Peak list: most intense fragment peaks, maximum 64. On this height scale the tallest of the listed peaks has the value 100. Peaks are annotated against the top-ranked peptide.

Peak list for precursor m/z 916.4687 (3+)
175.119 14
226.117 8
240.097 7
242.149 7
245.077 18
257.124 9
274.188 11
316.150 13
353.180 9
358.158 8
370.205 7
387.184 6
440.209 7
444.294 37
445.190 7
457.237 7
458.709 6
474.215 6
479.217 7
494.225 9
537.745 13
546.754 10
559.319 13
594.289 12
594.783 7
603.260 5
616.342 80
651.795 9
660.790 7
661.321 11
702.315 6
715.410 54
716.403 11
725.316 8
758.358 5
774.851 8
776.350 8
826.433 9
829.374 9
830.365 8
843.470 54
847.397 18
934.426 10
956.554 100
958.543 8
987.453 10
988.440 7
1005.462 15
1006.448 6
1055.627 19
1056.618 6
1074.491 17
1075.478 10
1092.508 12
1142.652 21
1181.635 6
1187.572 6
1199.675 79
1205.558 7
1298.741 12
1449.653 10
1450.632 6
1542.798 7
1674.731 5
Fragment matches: y_1 +R = 175.119; y_2 +V = 274.188; y_4 +GI = 444.294; y_5 +D = 559.319; y_6 +G = 616.342; y_7 +V = 715.410; y_8 +Q = 843.470; y_9 +L = 956.554; y_10 +V = 1055.627; y_11 +S = 1142.652; y_12 +G = 1199.675; y_13 +V = 1298.741; y_15 +DE = 1542.798; b_2 +QQ = 257.124; b_3 +L = 370.205; b_4 +S = 457.237; b_6 +GF = 661.321; b_7 +D = 776.350; b_8 +A = 847.397; b_9 +S = 934.426; b_10 +A = 1005.462; b_11 +S = 1092.508; b_14 +LDE = 1449.653; y_8-NH3 = 826.433; b_2-NH3 = 240.097; b_3-NH3 = 353.180; b_4-NH3 = 440.209; b_7-H2O = 758.358; b_8-H2O = 829.374; b_8-NH3 = 830.365; b_10-H2O = 987.453; b_10-NH3 = 988.440; b_11-H2O = 1074.491; b_11-NH3 = 1075.478; b_12-H2O = 1187.572; int QL = 242.149; int DE = 245.077; int SLD = 316.150; int LDE = 358.158; int ASLD = 387.184; int SLDE = 445.190
Proposed peptide: QQLSGFDASASLDEVGSVLQVGDGIVR
Conf.: secure, 99%
Theoretical neutral mass: 2746.3774 Da; Error: +2.5 ppm; Share of listed intensity explained: 81%; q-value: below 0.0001; Taxon: Cellulophaga lytica; Neutral mass: 2746.384 Da; Residues whose order the peaks leave open: G5-F6, D13-E14, G24-I25

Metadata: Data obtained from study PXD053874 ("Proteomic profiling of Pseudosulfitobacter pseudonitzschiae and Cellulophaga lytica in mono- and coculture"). Species in the dataset: Cellulophaga lytica and Pseudosulfitobacter pseudonitzschiae. Recorded for this sample: material: cells from agar colonies; medium: RMAR agar (1.2% agar). Proteolytic enzyme: trypsin. Spectra from Orbitrap Exploris 480, fragmentation method HCD.